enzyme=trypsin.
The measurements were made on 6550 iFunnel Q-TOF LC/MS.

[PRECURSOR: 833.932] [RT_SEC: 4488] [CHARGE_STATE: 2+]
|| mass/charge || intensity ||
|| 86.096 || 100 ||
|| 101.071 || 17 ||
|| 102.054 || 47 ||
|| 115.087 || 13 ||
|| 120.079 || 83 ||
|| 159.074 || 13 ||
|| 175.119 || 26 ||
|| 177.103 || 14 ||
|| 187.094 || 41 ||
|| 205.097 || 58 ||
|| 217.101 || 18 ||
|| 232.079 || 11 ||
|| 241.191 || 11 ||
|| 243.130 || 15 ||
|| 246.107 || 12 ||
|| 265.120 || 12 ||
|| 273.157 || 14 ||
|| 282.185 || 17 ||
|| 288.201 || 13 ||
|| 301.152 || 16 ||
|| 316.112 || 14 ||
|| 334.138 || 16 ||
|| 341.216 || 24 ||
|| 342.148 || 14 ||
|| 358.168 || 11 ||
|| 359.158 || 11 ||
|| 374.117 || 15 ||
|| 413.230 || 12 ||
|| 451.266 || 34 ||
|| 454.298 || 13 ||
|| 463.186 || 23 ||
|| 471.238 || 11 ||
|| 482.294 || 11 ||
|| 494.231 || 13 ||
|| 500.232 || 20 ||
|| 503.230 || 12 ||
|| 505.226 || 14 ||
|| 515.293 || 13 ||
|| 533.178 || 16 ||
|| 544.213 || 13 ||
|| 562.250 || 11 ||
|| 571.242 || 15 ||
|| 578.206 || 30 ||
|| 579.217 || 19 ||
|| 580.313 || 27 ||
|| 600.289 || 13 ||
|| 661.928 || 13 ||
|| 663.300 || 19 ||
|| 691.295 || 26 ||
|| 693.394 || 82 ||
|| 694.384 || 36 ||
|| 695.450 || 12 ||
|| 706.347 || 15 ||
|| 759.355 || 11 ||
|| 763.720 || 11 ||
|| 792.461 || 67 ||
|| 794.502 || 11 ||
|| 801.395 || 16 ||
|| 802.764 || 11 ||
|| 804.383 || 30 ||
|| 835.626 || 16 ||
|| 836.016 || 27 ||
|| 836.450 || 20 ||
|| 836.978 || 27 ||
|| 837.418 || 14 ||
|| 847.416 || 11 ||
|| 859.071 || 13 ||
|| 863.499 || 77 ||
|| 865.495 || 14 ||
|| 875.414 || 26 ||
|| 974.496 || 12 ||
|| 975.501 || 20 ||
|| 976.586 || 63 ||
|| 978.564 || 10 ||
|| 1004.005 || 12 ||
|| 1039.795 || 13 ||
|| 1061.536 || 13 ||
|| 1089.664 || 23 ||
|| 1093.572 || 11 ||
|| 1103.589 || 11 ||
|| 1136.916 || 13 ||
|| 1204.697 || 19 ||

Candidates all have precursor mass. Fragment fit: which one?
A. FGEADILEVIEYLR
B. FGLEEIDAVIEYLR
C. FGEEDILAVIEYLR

C
Counting the matched b and y ions gives 10 for A, 11 for B and 18 for C.

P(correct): 99%
Peak identities:
immonium L/I: 86.10
immonium F: 120.08
y5: 693.39
y7: 863.50
y6: 792.46
y8: 976.59
b2: 205.10
immonium E: 102.05
y3: 451.27
b5: 578.21
b7: 804.38
y4: 580.31
y1: 175.12
b8: 875.41
b6: 691.30
b4: 463.19
y9: 1089.66
a6: 663.30
y10: 1204.70
b3: 334.14
int EED: 374.12
a2: 177.10
int GEE: 316.11
y2: 288.20
b9: 974.50
a8: 847.42